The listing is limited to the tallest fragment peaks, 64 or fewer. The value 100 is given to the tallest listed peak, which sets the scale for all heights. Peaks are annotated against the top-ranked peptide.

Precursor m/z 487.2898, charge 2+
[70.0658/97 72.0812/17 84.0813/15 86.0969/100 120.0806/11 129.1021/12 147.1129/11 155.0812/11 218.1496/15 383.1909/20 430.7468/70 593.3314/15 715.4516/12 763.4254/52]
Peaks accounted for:
147.11  y1+ +K
218.15  y2+ +A
593.33  y5+ +DLF
763.43  y7+ +GI
430.75  y8++ +P
129.10  y1-H2O+
155.08  int. PG
383.19  int. PGID
70.07  immonium P
84.08  immonium K-NH3
86.10  immonium L/I
120.08  immonium F
Peptide call: LPGIDLFAK
ID confidence: confident
Formula: C47H76N10O12 | Monoisotopic mass: 972.5644 Da | Error: +0.6 ppm | Intensity explained: 94% | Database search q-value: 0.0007 | Protein: DNA translocase FtsK (ftsK, Q8DSX7) | Precursor neutral mass: 972.565 Da

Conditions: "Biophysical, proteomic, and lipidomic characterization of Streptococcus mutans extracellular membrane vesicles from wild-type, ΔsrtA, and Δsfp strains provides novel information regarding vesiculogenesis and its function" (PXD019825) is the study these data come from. This sample is of Streptococcus mutans serotype C origin. Sample details: material: cytoplasmic membrane; medium: Terleckyj defined medium; genotype: sfp deletion. The proteins had been digested by trypsin. The mass spectrometer was Q Exactive HF.